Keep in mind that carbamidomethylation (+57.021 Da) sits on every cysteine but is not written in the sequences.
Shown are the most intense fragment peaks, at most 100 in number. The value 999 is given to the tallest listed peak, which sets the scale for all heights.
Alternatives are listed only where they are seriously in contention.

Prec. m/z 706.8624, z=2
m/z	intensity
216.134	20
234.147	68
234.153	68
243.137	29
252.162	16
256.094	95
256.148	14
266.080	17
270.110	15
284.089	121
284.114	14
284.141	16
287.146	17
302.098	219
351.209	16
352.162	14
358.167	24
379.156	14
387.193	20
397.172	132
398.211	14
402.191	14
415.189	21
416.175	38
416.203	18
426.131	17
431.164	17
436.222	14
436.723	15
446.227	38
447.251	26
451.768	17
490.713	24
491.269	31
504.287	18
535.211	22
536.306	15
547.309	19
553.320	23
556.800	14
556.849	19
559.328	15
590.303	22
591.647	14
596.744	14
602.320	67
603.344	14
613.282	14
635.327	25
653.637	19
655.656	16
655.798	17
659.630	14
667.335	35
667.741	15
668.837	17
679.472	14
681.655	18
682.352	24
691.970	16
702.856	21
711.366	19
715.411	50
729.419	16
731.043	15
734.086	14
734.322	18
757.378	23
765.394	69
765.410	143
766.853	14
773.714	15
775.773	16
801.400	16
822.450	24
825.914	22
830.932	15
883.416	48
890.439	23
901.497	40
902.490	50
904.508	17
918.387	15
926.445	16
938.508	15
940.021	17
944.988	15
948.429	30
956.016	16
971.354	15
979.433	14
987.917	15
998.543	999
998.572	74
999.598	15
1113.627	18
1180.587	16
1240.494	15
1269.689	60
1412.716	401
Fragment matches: y(8) 998.543, p 1412.716, b(3) 302.098, internal PWLRPD 765.410, b(4)-H2O 397.172, b(3)-H2O 284.089, y(2) 234.147, y(5) 602.320, y(11) 1269.689, y(6) 715.411, y(7) 901.497, y(4) 446.227, y(8)-NH3^2 491.269, b(10)^2 590.303, b(4) 415.189, y(2)-H2O 216.134, y(9)-H2O^2 547.309, internal PW 284.141
Candidate: (fo)-DGTIPWLRPDSK - 0.70 / other - 0.30

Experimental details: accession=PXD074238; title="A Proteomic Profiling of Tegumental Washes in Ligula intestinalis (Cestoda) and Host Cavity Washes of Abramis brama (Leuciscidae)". The study characterises the host–parasite interface between Ligula intestinalis plerocercoids and their fish host, the common bream. Proteomes of tegumental washes from the parasite surface and of body cavity washes from infected and uninfected bream were compared, with each sample run in duplicate. Experimental condition: extract: PBS wash with protease inhibitors. Enzyme: trypsin. Acquisition was done on timsTOF Pro.